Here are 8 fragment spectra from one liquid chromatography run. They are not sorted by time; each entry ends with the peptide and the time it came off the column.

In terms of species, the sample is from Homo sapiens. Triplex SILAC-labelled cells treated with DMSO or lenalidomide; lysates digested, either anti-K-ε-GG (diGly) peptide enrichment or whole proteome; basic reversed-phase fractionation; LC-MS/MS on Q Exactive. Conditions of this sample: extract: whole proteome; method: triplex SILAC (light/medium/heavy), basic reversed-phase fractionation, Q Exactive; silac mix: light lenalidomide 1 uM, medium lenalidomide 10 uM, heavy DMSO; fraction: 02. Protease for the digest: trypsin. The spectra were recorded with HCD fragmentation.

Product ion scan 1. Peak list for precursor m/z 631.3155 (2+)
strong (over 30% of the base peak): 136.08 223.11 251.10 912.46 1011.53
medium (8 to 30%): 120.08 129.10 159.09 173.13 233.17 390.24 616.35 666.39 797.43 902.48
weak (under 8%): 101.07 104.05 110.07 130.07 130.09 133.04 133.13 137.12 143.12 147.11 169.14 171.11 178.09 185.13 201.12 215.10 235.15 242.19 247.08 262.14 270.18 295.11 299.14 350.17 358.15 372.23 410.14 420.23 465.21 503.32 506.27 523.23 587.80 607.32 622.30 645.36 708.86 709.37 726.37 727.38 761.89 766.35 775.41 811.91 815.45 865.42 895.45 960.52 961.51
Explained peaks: 147.11 [y1 +K] | 262.14 [y2 +D] | 390.24 [y3 +K] | 503.32 [y4 +L] | 666.39 [y5 +Y] | 797.43 [y6 +M] | 912.46 [y7 +D] | 1011.53 [y8 +V] | 506.27 [y8 2+] | 587.80 [y9 2+ +Y] | 251.10 [b2 +SY] | 350.17 [b3 +V] | 465.21 [b4 +D] | 129.10 [y1-H2O] | 130.09 [y1-NH3] | 372.23 [y3-H2O] | 223.11 [a2] | 215.10 [internal-VD] | 242.19 [internal-LK] | 247.08 [internal-DM] | 295.11 [internal-MY] | 410.14 [internal-DMY] | 523.23 [internal-DMYL] | 104.05 [M immonium] | 136.08 [Y immonium]
Potential peptides:
1. SYVDMYLKDK	confident
Eluted at 46.1 min

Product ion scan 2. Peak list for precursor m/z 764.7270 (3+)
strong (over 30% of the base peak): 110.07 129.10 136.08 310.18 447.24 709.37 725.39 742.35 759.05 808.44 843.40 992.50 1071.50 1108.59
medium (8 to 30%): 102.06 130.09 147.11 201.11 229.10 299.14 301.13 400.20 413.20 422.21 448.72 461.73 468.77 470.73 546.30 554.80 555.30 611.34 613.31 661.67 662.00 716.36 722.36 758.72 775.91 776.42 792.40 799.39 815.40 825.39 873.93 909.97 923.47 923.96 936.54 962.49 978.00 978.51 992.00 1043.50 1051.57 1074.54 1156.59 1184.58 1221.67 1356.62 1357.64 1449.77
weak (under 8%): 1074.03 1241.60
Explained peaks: 147.11 [y1 +K] | 310.18 [y2 +Y] | 447.24 [y3 +H] | 546.30 [y4 +V] | 709.37 [y5 +Y] | 808.44 [y6 +V] | 936.54 [y7 +K] | 468.77 [y7 2+] | 1051.57 [y8 +D] | 1108.59 [y9 +G] | 554.80 [y9 2+] | 1221.67 [y10 +I] | 611.34 [y10 2+] | 1449.77 [y12 +PM] | 725.39 [y12 2+] | 775.91 [y13 2+ +T] | 613.31 [b6] | 742.35 [b7 +E] | 843.40 [b8 +T] | 422.21 [b8 2+] | 470.73 [b9 2+ +P] | 1071.50 [b10 +M] | 1184.58 [b11 +I] | 1241.60 [b12 +G] | 1356.62 [b13 +D] | 792.40 [b15 2+ +KV] | 873.93 [b16 2+ +Y] | 923.47 [b17 2+ +V] | 992.00 [b18 2+ +H] | 129.10 [y1-H2O] | 130.09 [y1-NH3] | 825.39 [b8-H2O] | 413.20 [b8-H2O 2+] | 461.73 [b9-H2O 2+] | 815.40 [a8] | 1043.50 [a10] | 1156.59 [a11] | 758.72 [p-H2O 3+] | 759.05 [p-NH3 3+] | 201.11 [internal-PM-CO] | 229.10 [internal-PM] | 301.13 [internal-HY] | 400.20 [internal-YVH] | 102.06 [E immonium] | 110.07 [H immonium] | 136.08 [Y immonium] | 555.30 [y9 2+ isotope] | 776.42 [y13 2+ isotope] | 992.50 [b18 2+ isotope] | 1357.64 [b13 isotope]
Potential peptides:
1. RVGNGEETPMIGDKVYVHYK	confident
Eluted at 40.7 min

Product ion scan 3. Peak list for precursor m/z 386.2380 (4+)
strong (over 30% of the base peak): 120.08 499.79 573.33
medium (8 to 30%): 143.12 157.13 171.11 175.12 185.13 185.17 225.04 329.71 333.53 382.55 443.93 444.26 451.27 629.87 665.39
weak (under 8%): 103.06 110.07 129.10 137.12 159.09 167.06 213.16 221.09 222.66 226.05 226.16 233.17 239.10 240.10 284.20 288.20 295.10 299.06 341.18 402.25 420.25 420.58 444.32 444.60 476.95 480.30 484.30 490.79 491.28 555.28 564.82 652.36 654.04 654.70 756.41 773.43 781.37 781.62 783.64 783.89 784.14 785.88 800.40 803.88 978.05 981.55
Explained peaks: 175.12 [y1 +R] | 288.20 [y2 +L] | 222.66 [y3 2+ +R] | 329.71 [y5 2+ +VD] | 773.43 [y6 +D] | 451.27 [y7 2+ +K] | 499.79 [y8 2+ +P] | 333.53 [y8 3+] | 573.33 [y9 2+ +F] | 382.55 [y9 3+] | 629.87 [y10 2+ +L] | 420.25 [y10 3+] | 665.39 [y11 2+ +A] | 443.93 [y11 3+] | 476.95 [y12 3+ +V] | 213.16 [b2 +IV] | 284.20 [b3 +A] | 756.41 [y6-NH3] | 981.55 [y8-NH3] | 490.79 [y8-H2O 2+] | 491.28 [y8-NH3 2+] | 564.82 [y9-NH3 2+] | 185.17 [a2] | 143.12 [internal-VA-CO] | 157.13 [internal-AL-CO] | 171.11 [internal-VA] | 185.13 [internal-AL] | 226.16 [internal-PK] | 341.18 [internal-PKD] | 555.28 [internal-PKDVD] | 120.08 [F immonium] | 420.58 [y10 3+ isotope]
Potential peptides:
1. IVALFPKDVDRLR	confident
Eluted at 56.7 min

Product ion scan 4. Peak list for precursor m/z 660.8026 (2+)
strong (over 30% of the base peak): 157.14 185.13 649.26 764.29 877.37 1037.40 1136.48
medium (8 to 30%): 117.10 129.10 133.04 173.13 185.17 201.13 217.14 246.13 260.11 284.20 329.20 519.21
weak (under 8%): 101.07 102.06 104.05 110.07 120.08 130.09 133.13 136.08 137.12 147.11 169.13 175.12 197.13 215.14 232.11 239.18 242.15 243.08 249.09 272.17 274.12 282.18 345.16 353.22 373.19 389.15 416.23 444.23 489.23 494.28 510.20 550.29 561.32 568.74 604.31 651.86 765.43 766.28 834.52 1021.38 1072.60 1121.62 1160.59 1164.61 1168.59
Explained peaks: 175.12 [y1 +R] | 272.17 [y2 +P] | 329.20 [y3 +G] | 489.23 [y4 +C(+57.02)] | 649.26 [y5 +C(+57.02)] | 764.29 [y6 +D] | 877.37 [y7 +L] | 1037.40 [y8 +C(+57.02)] | 519.21 [y8 2+] | 1136.48 [y9 +V] | 568.74 [y9 2+] | 185.13 [b2 +AL] | 284.20 [b3 +V] | 444.23 [b4 +C(+57.02)] | 510.20 [y8-H2O 2+] | 157.14 [a2] | 416.23 [a4] | 232.11 [internal-VC(+57.02)-CO] | 246.13 [internal-C(+57.02)L-CO] | 260.11 [internal-VC(+57.02)] | 274.12 [internal-C(+57.02)L] | 373.19 [internal-LVC(+57.02)] | 389.15 [internal-C(+57.02)LD] | 133.04 [C(cam) immonium]
Potential peptides:
1. ALVC(+57.02)LDC(+57.02)C(+57.02)GPR	confident
Eluted at 46.3 min

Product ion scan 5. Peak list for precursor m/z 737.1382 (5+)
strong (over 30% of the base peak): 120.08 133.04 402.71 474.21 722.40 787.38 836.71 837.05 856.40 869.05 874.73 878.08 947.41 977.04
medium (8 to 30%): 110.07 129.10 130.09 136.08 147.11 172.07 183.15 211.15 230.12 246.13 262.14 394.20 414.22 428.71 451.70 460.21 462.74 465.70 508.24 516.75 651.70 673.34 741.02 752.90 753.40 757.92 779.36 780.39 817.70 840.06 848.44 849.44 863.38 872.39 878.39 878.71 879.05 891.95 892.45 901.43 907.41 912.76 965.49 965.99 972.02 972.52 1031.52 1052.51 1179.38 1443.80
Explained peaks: 147.11 [y1 +K] | 262.14 [y2 +D] | 1443.80 [y12] | 722.40 [y12 2+] | 848.44 [y14 2+ +HD] | 891.95 [y15 2+ +S] | 965.49 [y16 2+ +F] | 741.02 [y18 3+ +C(+57.02)M] | 779.36 [y19 3+ +D] | 817.70 [y20 3+ +D] | 836.71 [y21 3+ +G] | 874.73 [y22 3+ +N] | 414.22 [b3 +LYH] | 673.34 [b6 +TTG] | 787.38 [b7 +N] | 394.20 [b7 2+] | 947.41 [b8 +C(+57.02)] | 474.21 [b8 2+] | 129.10 [y1-H2O] | 130.09 [y1-NH3] | 465.70 [b8-NH3 2+] | 172.07 [internal-GN] | 183.15 [internal-PL-CO] | 211.15 [internal-PL] | 110.07 [H immonium] | 120.08 [F immonium] | 133.04 [C(cam) immonium] | 136.08 [Y immonium] | 837.05 [y21 3+ isotope] | 892.45 [y15 2+ isotope] | 965.99 [y16 2+ isotope]
Potential peptides:
1. LYHTTGNC(+57.02)INGDDC(+57.02)MFSHDPLTEETRELLDK	confident
Eluted at 71.6 min

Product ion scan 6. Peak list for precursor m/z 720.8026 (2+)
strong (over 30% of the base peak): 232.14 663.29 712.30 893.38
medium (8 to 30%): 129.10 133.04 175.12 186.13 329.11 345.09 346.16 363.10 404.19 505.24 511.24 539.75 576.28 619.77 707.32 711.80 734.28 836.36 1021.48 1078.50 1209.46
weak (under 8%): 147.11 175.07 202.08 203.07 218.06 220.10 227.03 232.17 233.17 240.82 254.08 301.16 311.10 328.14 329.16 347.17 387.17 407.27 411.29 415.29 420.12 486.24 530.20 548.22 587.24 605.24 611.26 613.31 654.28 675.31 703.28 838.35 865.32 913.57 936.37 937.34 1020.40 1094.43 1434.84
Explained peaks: 175.12 [y1 +R] | 232.14 [y2 +G] | 347.17 [y3 +N(+0.98)] | 404.19 [y4 +G] | 505.24 [y5 +T] | 576.28 [y6 +A] | 707.32 [y7 +M] | 836.36 [y8 +E] | 893.38 [y9 +G] | 1021.48 [y10 +K] | 511.24 [y10 2+] | 1078.50 [y11 +G] | 539.75 [y11 2+] | 619.77 [y12 2+ +C(+57.02)] | 663.29 [y13 2+ +S] | 203.07 [b2 +DS] | 363.10 [b3 +C(+57.02)] | 420.12 [b4 +G] | 548.22 [b5 +K] | 605.24 [b6 +G] | 734.28 [b7 +E] | 865.32 [b8 +M] | 936.37 [b9 +A] | 1094.43 [b11 +TG] | 1209.46 [b12 +N(+0.98)] | 329.16 [y3-H2O] | 387.17 [y4-NH3] | 611.26 [y12-NH3 2+] | 654.28 [y13-H2O 2+] | 345.09 [b3-H2O] | 530.20 [b5-H2O] | 1020.40 [b10-NH3] | 175.07 [a2] | 711.80 [p-H2O 2+] | 712.30 [p-NH3 2+] | 186.13 [internal-GK] | 218.06 [internal-C(+57.02)G] | 346.16 [internal-C(+57.02)GK] | 133.04 [C(cam) immonium]
Potential peptides:
1. DSC(+57.02)GKGEMATGN(+0.98)GR	confident
Eluted at 14.3 min

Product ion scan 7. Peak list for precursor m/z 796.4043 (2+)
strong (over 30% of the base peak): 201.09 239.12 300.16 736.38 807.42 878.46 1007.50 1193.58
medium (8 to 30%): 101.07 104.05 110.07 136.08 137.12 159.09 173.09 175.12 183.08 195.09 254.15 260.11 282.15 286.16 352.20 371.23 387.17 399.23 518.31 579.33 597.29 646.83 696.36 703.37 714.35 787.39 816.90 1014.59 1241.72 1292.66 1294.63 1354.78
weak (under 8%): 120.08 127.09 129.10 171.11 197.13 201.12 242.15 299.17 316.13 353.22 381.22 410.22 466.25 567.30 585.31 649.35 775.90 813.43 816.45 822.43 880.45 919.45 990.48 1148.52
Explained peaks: 175.12 [y1 +R] | 518.31 [y4 +SQK] | 649.35 [y5 +M] | 736.38 [y6 +S] | 807.42 [y7 +A] | 878.46 [y8 +A] | 1007.50 [y9 +E] | 1193.58 [y10 +W] | 597.29 [y10 2+] | 1292.66 [y11 +V] | 646.83 [y11 2+] | 696.36 [y12 2+ +V] | 201.09 [b2 +EA] | 300.16 [b3 +V] | 399.23 [b4 +V] | 585.31 [b5 +W] | 714.35 [b6 +E] | 990.48 [y9-NH3] | 183.08 [b2-H2O] | 282.15 [b3-H2O] | 381.22 [b4-H2O] | 567.30 [b5-H2O] | 173.09 [a2] | 371.23 [a4] | 787.39 [p-H2O 2+] | 171.11 [internal-AV] | 286.16 [internal-VW] | 316.13 [internal-WE] | 387.17 [internal-WEA] | 101.07 [Q immonium] | 104.05 [M immonium] | 159.09 [W immonium]
Potential peptides:
1. EAVVWEAASMSQKR	confident
Eluted at 47.0 min

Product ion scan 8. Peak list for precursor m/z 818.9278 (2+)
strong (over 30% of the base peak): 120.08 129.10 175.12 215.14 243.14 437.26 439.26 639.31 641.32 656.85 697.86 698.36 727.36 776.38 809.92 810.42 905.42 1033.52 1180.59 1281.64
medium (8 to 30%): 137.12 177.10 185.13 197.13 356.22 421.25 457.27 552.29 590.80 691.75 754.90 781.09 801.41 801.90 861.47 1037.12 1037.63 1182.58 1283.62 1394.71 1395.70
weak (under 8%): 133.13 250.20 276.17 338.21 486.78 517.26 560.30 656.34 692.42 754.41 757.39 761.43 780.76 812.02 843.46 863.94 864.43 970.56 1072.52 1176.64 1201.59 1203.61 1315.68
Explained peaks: 175.12 [y1 +R] | 437.26 [y3 +YV] | 552.29 [y4 +D] | 639.31 [y5 +S] | 776.38 [y6 +H] | 905.42 [y7 +E] | 1033.52 [y8 +K] | 517.26 [y8 2+] | 1180.59 [y9 +F] | 590.80 [y9 2+] | 1281.64 [y10 +T] | 641.32 [y10 2+] | 1394.71 [y11 +L] | 697.86 [y11 2+] | 754.41 [y12 2+ +I] | 243.14 [b2 +EI] | 356.22 [b3 +L] | 457.27 [b4 +T] | 861.47 [b7 +FKE] | 338.21 [b3-H2O] | 439.26 [b4-H2O] | 843.46 [b7-H2O] | 1182.58 [b10-H2O] | 215.14 [a2] | 809.92 [p-H2O 2+] | 810.42 [p-NH3 2+] | 276.17 [internal-FK] | 120.08 [F immonium] | 698.36 [y11 2+ isotope]
Potential peptides:
1. EILTFKEHSDYVR	confident
Eluted at 41.1 min